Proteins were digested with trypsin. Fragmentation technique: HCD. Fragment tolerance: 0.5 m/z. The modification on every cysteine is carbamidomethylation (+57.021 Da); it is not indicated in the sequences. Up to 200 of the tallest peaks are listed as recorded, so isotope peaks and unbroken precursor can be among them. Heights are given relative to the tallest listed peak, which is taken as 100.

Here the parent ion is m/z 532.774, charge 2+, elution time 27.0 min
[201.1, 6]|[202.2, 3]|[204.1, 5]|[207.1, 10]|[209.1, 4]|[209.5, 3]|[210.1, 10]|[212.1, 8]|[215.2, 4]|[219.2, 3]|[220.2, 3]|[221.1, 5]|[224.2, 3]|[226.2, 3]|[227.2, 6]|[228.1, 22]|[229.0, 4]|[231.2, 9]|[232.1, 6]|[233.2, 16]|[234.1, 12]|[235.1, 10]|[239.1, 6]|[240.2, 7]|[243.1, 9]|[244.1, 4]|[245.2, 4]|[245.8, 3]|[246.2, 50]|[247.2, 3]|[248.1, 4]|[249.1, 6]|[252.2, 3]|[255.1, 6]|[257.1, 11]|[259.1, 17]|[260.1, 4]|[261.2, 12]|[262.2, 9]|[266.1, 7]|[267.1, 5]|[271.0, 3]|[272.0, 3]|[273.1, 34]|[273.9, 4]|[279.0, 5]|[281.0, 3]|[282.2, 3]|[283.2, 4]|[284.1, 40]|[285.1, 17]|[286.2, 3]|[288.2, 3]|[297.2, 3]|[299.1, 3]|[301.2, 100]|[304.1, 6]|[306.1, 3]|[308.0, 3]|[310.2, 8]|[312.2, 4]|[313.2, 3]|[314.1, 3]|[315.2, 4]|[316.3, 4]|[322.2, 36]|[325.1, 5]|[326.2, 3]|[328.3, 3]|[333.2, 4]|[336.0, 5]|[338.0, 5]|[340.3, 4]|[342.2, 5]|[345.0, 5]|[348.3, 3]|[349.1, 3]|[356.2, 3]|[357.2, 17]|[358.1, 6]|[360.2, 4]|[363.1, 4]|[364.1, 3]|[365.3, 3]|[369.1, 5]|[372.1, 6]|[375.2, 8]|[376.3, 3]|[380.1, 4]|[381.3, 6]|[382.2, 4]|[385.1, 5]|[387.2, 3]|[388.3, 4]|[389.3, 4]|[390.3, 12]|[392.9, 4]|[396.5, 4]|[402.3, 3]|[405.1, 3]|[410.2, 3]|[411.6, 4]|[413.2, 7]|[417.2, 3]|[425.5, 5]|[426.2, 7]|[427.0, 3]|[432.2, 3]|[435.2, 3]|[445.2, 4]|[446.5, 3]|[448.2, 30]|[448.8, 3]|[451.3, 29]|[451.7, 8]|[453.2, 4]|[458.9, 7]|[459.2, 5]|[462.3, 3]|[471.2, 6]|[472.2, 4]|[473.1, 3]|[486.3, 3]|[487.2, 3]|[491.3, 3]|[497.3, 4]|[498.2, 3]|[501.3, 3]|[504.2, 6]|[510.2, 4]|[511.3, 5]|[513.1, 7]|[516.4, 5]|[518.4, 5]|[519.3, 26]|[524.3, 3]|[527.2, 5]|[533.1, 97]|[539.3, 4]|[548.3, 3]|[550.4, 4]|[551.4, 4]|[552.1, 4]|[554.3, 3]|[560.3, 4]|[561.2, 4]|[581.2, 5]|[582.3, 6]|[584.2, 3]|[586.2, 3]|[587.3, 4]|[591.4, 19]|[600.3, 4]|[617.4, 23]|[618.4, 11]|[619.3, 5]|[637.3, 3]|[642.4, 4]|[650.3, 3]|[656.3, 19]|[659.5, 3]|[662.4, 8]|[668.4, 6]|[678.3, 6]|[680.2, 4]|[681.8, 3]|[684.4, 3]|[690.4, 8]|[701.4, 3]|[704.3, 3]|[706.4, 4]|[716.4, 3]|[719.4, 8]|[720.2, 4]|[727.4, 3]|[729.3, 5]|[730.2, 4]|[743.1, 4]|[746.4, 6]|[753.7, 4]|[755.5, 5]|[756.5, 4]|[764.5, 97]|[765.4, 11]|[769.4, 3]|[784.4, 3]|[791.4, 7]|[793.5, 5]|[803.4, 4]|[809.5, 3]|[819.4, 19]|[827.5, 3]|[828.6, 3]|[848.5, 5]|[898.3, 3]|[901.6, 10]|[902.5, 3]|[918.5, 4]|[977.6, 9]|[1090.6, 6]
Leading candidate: YHFIEEVK (0.99)
Mods: none; Molecular formula: C51H73N11O14; Monoisotopic mass: 1063.5338 Da; Intensity explained: 31%; Bonds covered: 6 of 7; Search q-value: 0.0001; Residues whose order the peaks leave open: I4-E5
Annotated peaks: 228.1 is y2-H2O, 246.2 is y2, 273.1 is a2, 283.2 is b2-H2O, 301.2 is b2, 357.2 is y3-H2O, 375.2 is y3, 448.2 is b3, 451.3 is y7²⁺, 617.4 is y5, 618.4 is y5 iso1, 662.4 is a5, 690.4 is b5, 764.5 is y6, 765.4 is y6 iso1, 819.4 is b6, 901.6 is y7, 902.5 is y7 iso1, 918.5 is b7